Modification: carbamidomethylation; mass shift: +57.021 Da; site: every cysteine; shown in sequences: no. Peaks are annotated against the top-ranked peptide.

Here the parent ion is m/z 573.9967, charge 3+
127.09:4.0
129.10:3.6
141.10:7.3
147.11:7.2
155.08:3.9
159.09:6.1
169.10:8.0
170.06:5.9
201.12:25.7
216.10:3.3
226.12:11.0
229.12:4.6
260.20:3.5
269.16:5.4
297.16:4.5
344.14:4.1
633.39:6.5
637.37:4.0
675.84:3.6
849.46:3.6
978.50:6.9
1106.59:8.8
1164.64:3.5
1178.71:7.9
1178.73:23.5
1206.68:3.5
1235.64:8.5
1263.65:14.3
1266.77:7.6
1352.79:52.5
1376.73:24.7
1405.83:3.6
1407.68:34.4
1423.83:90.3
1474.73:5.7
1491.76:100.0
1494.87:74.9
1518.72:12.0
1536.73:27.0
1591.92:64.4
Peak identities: y14 at 1423.83, y15 at 1494.87, y16 at 1591.92, y13 at 1352.79, LS internal at 201.12, y11 at 1178.73, b3 at 226.12, PA internal at 169.10, PA-CO internal at 141.10, y1 at 147.11, a4 at 269.16, b4 at 297.16, GP-CO internal at 127.09, GP internal at 155.08, y1-H2O at 129.10, y14-H2O at 1405.83, y2 at 260.20
Sequences that fit:
1. AGPAASSPAPRPLSISLK [good]
Molecular formula: C76H130N22O23 | Calculated monoisotopic mass: 1718.9679 Da | Intensity explained: 56% | Bond coverage: 7 of 17 | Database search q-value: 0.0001 | Order not shown by the fragments: A1-G2, P8-S16

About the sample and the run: The study covers Spodoptera frugiperda and Trichoplusia ni. Experimental condition: strain: High Five; material: cells; extract: tryptic peptides, high pH reversed-phase prefractionated; method: MaxQuant Andromeda peak list, HCD FTMS. The proteins were cleaved with trypsin. Fragment peaks have been charge-reduced to 1+ wherever their charge could be determined.